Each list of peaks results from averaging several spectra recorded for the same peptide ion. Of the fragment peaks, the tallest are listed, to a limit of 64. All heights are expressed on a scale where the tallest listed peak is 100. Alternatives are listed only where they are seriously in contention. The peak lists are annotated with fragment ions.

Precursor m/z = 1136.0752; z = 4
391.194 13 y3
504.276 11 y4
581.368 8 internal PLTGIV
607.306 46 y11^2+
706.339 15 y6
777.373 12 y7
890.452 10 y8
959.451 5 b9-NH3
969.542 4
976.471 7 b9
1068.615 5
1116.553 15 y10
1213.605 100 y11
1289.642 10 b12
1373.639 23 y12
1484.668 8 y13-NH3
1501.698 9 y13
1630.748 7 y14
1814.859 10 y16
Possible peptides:
- GFTLNSNEILEALQEPLTGIVSAVMVALEQC(cam)PPELASDISER (0.90)
Modified residues: carbamidomethylation on C31
Calculated mass: 4540.2717 Da
Share of listed intensity explained: 97%
Bond coverage: 13 of 41
Protein match: Cell shape-determining protein MreB (mreB, P0A9X4)
Location: 248-289

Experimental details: The analysed material came from Escherichia coli. Fragmentation by HCD.